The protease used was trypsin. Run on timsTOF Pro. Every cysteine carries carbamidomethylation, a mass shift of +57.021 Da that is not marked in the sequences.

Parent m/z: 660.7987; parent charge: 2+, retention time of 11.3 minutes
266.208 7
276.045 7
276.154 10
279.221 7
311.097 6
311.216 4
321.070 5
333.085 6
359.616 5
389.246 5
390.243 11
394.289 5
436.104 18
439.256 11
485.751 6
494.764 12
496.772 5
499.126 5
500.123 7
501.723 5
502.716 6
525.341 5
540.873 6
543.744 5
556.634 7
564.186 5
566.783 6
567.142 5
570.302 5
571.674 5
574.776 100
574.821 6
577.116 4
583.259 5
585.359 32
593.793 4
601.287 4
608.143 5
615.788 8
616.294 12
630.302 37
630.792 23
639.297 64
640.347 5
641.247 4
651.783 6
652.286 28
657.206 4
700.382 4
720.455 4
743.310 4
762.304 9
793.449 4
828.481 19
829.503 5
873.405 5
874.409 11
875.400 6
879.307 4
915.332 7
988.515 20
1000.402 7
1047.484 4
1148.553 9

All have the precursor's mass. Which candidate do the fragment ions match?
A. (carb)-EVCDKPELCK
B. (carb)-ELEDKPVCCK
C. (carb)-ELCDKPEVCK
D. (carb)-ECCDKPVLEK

(carb)-ECCDKPVLEK, choice D.

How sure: 90%
Fragment matches:
276.154,y2
389.246,y3
585.359,y5
828.481,y7
988.515,y8
494.764,y8(2+)
1148.553,y9
574.776,y9(2+)
333.085,b2
608.143,b4
485.751,y8-H2O(2+)
359.616,b5-H2O(2+)
915.332,b7-NH3
652.286,p-NH3(2+)
439.256,internal-PVLE